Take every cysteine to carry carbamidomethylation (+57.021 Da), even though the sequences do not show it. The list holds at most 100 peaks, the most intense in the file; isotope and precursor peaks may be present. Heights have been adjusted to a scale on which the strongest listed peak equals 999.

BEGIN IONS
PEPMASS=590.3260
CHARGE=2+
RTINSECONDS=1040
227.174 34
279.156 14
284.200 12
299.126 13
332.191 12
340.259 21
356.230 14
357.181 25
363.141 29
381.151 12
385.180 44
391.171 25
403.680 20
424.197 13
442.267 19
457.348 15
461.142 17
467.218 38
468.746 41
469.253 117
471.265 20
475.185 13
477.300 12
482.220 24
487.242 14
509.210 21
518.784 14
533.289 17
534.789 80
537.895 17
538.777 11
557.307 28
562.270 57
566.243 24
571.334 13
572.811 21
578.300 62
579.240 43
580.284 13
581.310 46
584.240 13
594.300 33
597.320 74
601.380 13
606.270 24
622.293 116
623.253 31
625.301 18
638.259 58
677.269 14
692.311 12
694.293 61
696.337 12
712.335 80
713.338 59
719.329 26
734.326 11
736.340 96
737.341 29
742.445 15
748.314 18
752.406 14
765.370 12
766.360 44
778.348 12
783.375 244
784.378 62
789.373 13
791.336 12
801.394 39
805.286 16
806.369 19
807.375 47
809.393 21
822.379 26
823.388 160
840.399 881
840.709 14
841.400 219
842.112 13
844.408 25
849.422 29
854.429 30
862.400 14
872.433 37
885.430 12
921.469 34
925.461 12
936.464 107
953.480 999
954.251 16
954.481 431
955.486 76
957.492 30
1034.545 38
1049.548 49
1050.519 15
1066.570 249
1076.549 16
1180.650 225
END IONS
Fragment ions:
332.191  y3
469.253  y4
597.320  y5
712.335  y6
783.375  y7
840.399  y8
953.480  y9
1066.570  y10
227.174  b2
340.259  b3
580.284  y5-NH3
765.370  y7-H2O
766.360  y7-NH3
822.379  y8-H2O
936.464  y9-NH3
1049.548  y10-NH3
381.151  int DQH
713.338  y6 iso1
784.378  y7 iso1
841.400  y8 iso1
954.481  y9 iso1
955.486  y9 iso2
Assignment: ILLGADQHNAK, secure, 99%
PTMs: none; Elemental formula: C51H86N16O16; Precursor error: -2.8 ppm; Share of listed intensity explained: 62%; Bond coverage: 8 of 10; Neutral mass: 1178.637 Da

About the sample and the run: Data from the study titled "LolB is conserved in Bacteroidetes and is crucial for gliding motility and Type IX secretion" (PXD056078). The material is from Flavobacterium johnsoniae. Digestion: trypsin. The measurements were made on timsTOF Pro.